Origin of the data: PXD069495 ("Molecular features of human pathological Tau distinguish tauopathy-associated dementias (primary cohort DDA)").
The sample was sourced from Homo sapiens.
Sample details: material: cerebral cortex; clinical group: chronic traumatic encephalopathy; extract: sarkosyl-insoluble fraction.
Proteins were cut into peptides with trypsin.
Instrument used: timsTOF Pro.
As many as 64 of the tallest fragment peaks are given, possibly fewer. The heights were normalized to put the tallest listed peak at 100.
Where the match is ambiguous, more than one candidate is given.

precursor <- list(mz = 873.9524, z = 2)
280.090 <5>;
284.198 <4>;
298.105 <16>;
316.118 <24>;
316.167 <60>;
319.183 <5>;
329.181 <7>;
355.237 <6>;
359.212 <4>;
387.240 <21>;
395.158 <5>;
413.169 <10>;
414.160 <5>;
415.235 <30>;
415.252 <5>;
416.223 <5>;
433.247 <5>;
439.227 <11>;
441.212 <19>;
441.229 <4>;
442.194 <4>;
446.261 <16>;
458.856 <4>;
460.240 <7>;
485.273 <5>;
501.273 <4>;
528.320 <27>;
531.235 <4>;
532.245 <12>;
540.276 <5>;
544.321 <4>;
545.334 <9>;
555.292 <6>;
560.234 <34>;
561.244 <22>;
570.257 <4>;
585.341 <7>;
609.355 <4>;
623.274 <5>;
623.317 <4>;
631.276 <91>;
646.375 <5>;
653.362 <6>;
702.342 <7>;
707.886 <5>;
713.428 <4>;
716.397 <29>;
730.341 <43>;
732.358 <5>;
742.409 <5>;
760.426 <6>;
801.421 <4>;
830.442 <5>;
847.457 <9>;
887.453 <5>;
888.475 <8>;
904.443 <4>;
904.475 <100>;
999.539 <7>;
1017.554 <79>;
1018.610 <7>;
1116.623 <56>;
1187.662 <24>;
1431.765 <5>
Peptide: [+27.9949]-ESAPFAVIGSNTVVEAK
Est. probability: 0.90
Mods: formylation on the N-terminus
Mass error: +3.8 ppm
Cleavages seen: 11 of 16
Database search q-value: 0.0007
Measured neutral mass: 1745.890 Da
Order not fixed by the main ion series: E1-A3, V14-K17
Fragment annotation:
284.198 → AVI internal
298.105 → b3-H2O
316.118 → b3
316.167 → APF internal
329.181 → y3-H2O
395.158 → b4-H2O
413.169 → b4
415.235 → PFAV internal
446.261 → y4
528.320 → PFAVI internal
532.245 → a5
545.334 → y5
560.234 → b5
585.341 → y12-H2O++
631.276 → b6
646.375 → y6
702.342 → a7
707.886 → y14-NH3++
716.397 → y14++
730.341 → b7
742.409 → y7-H2O
760.426 → y7
830.442 → y8-NH3
847.457 → y8
887.453 → y9-NH3
904.475 → y9
999.539 → y10-H2O
1017.554 → y10
1116.623 → y11
1187.662 → y12
1431.765 → y14